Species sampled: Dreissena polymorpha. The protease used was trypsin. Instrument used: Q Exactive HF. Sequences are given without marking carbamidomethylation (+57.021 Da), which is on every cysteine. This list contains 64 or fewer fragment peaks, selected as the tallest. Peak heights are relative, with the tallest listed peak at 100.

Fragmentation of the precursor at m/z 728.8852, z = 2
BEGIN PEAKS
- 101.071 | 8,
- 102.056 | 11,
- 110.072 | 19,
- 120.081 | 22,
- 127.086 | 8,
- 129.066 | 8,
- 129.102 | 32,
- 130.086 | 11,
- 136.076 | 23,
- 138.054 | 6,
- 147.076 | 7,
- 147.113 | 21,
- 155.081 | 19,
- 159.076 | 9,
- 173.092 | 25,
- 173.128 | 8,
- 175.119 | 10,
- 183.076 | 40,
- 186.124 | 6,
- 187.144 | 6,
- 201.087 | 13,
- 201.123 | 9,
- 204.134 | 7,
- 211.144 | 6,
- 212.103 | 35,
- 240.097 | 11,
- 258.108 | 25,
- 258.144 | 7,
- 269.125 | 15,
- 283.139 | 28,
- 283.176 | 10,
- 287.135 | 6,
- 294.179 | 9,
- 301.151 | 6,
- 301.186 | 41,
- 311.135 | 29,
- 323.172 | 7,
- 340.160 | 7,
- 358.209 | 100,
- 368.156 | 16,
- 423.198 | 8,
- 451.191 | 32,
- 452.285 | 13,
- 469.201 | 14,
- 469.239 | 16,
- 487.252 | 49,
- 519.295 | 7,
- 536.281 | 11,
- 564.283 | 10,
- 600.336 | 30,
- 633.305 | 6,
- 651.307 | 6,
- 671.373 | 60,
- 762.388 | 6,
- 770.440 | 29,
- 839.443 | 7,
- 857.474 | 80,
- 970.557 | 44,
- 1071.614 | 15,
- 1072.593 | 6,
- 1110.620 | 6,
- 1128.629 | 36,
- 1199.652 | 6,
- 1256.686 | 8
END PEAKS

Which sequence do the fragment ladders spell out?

Neutral precursor mass: 1455.756 Da, from m/z 728.8852 at charge 2+.

The y ions, taken from the C-terminus, build up from water plus a proton (19.018):
y1 147.113: +128.095 = K
y2 204.134: +57.021 = G
y3 301.186: +97.052 = P
y4 358.209: +57.023 = G
y5 487.252: +129.043 = E
y6 600.336: +113.084 = L/I
y7 671.373: +71.037 = A
y8 770.440: +99.067 = V
y9 857.474: +87.034 = S
y10 970.557: +113.083 = L/I
y11 1071.614: +101.057 = T
y12 1128.629: +57.015 = G
y13 1199.652: +71.023 = A
y14 1256.686: +57.034 = G
Beyond the last y ion, up to the whole peptide (MH+): 200.08 = a gap, perhaps A + E

With a proton (1.007) as the starting point, the b ladder from the N-terminus reads:
b2 201.087: +200.080 = a gap, perhaps A + E
b3 258.108: +57.021 = G

Partial sequence: <gap 200.080>GAGTLSVALEGPGK. L = Leu or Ile.

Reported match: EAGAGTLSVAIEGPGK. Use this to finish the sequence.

200.080 Da is EA, whose residues add up to 200.080.
The peptide's calculated mass is 1455.757 Da.

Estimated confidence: 0.99
What each peak is: {"y4": 358.209, "y9": 857.474, "y7": 671.373, "y5": 487.252, "y10": 970.557, "y3": 301.186, "b2-H2O": 183.076, "y12": 1128.629, "int. GPG": 212.103, "y1-H2O": 129.102, "y6": 600.336, "y8": 770.440, "b4-H2O": 311.135, "a2": 173.092, "b3": 258.108, "y1": 147.113, "int. GP": 155.081, "y5-H2O": 469.239, "b5-H2O": 368.156, "y11": 1071.614, "b6-H2O": 469.201, "b2": 201.087, "b3-H2O": 240.097, "a1": 102.056, "y1-NH3": 130.086, "y3-H2O": 283.176, "int. LS": 201.123, "int. GT": 159.076, "y14": 1256.686, "int. GP-CO": 127.086, "int. AG-CO": 101.071, "int. LS-CO": 173.128, "int. AG": 129.066, "int. SVA": 258.144, "y2": 204.134, "y13": 1199.652, "int. GAGT": 287.135, "y2-H2O": 186.124, "y12-H2O": 1110.620}